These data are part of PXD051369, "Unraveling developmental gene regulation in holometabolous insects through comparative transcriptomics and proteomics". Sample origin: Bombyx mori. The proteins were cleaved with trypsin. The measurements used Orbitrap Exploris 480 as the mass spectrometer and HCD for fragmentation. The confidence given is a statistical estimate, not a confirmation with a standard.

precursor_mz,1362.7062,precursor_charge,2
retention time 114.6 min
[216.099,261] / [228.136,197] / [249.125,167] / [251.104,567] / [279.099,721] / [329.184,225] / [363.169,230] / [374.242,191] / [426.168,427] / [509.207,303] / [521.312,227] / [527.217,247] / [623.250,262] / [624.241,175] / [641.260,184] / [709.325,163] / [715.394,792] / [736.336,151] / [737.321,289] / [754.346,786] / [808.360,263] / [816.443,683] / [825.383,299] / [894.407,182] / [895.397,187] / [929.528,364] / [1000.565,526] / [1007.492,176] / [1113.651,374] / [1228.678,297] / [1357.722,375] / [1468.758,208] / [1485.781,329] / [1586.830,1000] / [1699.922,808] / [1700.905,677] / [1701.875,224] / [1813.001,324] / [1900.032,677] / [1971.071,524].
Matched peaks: 374.242 [y3], 521.312 [y4], 715.394 [y5], 816.443 [y6], 929.528 [y7], 1000.565 [y8], 1113.651 [y9], 1228.678 [y10], 1357.722 [y11], 1485.781 [y12], 1586.830 [y13], 1699.922 [y14], 1813.001 [y15], 1900.032 [y16], 1971.071 [y17], 279.099 [b2], 426.168 [b3], 527.217 [b4], 641.260 [b5], 754.346 [b6], 825.383 [b7], 1468.758 [y12-NH3], 509.207 [b4-H2O], 623.250 [b5-H2O], 736.336 [b6-H2O], 737.321 [b6-NH3], 808.360 [b7-NH3], 894.407 [b8-H2O], 895.397 [b8-NH3], 1007.492 [b9-H2O], 251.104 [a2], 216.099 [internal-TN], 228.136 [internal-NL], 249.125 [internal-FT], 329.184 [internal-TNL], 363.169 [internal-FTN]
Peptide candidates:
* DYFTNLASLLTQEDIALTH[+57.0215]FNLK - 90%
Mods: carbamidomethylation on H19; Elemental formula: C124H190N30O39; Calculated monoisotopic mass: 2723.3806 Da; Bond coverage: 19 of 22; Neutral mass: 2723.398 Da; Order not fixed by the main ion series: D1-Y2, N21-K23